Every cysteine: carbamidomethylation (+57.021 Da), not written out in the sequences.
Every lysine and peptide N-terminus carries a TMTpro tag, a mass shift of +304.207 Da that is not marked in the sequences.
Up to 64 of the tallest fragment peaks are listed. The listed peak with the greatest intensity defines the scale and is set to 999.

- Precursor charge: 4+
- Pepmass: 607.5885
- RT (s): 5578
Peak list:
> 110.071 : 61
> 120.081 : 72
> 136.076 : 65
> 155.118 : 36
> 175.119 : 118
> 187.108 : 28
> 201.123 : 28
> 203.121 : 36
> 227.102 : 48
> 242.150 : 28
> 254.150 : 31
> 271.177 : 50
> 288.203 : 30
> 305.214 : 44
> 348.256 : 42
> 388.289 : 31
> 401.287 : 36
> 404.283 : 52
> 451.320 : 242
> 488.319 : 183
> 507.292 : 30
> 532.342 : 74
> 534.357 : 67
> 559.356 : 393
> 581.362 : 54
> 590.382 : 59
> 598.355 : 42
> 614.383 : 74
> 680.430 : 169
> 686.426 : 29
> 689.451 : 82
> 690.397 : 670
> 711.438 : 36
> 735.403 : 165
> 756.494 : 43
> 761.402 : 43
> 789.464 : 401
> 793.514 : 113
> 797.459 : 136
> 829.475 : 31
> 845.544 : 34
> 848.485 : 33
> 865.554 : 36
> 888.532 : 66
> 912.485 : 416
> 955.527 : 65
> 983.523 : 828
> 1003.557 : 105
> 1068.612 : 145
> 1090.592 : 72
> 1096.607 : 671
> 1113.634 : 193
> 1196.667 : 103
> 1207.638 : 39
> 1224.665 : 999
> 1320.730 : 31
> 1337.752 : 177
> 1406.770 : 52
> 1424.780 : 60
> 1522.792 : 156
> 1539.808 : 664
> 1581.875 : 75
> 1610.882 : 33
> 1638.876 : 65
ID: VQHQDALQISDVVMASLLR (secure)
PTMs: only the fixed ones
Molecular formula: C99[13C]7H180N28[15N]2O32S
Error: -1.1 ppm
Explained intensity: 78%
Bonds covered: 17 of 18
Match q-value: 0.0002
Organism: Rattus norvegicus
Neutral mass: 2426.325 Da
Residues whose order the peaks leave open: H3-Q4
Annotated peaks: imm H = 110.071, y_1 = 175.119, int. IS = 201.123, int. LQ = 242.150, y_2-NH3 = 271.177, y_2 = 288.203, intact tag = 305.214, y_3 = 401.287, b_1 = 404.283, y_4 = 488.319, b_2 = 532.342, y_5 = 559.356, y_6 = 690.397, b_11-H2O(2+) = 761.402, y_7 = 789.464, b_4 = 797.459, y_8 = 888.532, b_5 = 912.485, a_6 = 955.527, b_6 = 983.523, y_9 = 1003.557, a_7 = 1068.612, y_10 = 1090.592, b_7 = 1096.607, a_8 = 1196.667, b_8-NH3 = 1207.638, b_8 = 1224.665, b_9-NH3 = 1320.730, b_9 = 1337.752, b_10-H2O = 1406.770, b_10 = 1424.780, b_11-NH3 = 1522.792, b_11 = 1539.808, a_12 = 1610.882, b_12 = 1638.876

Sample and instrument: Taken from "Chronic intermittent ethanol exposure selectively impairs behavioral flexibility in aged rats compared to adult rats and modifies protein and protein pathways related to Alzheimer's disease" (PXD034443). Sample origin: Rattus norvegicus. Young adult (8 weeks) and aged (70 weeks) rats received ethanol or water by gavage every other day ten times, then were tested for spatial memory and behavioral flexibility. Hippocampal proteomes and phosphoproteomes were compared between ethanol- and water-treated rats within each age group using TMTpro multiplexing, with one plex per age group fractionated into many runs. Sample conditions: material: hippocampus; time: aged (70 weeks old at start); tmt mix: ethanol gavage and water gavage rats; fraction: 10. The peptides come from proteins digested with trypsin. Source instrument: Q Exactive HF.